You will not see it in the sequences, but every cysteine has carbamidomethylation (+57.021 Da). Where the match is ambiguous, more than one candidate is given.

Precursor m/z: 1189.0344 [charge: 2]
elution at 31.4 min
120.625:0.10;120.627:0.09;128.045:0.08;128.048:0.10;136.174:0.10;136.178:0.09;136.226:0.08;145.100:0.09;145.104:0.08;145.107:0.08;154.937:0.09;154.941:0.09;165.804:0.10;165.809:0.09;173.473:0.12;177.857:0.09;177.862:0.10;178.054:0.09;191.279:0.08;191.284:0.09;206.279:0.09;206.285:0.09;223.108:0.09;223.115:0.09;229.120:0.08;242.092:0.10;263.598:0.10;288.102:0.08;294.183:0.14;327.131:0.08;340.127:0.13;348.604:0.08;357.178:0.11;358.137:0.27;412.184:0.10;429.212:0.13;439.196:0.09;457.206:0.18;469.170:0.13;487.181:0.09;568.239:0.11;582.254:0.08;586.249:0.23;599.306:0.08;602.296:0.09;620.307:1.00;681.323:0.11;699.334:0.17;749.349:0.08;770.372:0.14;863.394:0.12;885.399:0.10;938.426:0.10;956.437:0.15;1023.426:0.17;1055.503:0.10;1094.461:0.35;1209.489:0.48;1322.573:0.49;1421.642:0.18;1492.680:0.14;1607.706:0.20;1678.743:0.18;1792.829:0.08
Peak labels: y2+ +FK 294.183; y5+ +PND 620.307; y6+ +E 749.349; y7+ +N 863.394; y8+ +C 1023.426; y9+ +A 1094.461; y10+ +D 1209.489; y11+ +I 1322.573; y12+ +V 1421.642; y13+ +A 1492.680; y14+ +D 1607.706; y15+ +A 1678.743; b5+ 358.137; b6+ +V 457.206; b7+ +E 586.249; b8+ +L 699.334; b9+ +A 770.372; b10+ +D 885.399; b11+ +A 956.437; b12+ +V 1055.503; y5-H2O+ 602.296; b5-H2O+ 340.127; b6-H2O+ 439.196; b7-H2O+ 568.239; b8-H2O+ 681.323; b11-H2O+ 938.426; a6+ 429.212; int(VE) 229.120; int(PND) 327.131; int(GAVE) 357.178
Peptide call: GGDGAVELADAVIDACNEPNDFK [very strong]
PTMs: only the fixed ones
Formula: C99H153N27O39S
Theoretical neutral mass: 2376.0540 Da
Precursor error: +0.1 ppm
Matched intensity: 66%
Stretches of unproven order: G1-A5, P19-D21, F22-K23

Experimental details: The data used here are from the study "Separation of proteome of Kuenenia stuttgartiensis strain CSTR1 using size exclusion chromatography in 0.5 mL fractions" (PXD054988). In terms of species, the sample is from Candidatus Kuenenia stuttgartensis. Cell extract of the anammox bacterium Kuenenia stuttgartiensis strain CSTR1 was separated by size exclusion chromatography into 0.5 mL fractions. Each fraction and the crude extract were analysed by shotgun proteomics to map protein elution profiles. Conditions of this sample: run type: fraction series; strain: CSTR1; material: cell extract; extract: size exclusion fraction F3 (0.5 mL); fraction: F3. The sample was digested using trypsin. Instrument used: Orbitrap Fusion. Fragmentation used: HCD.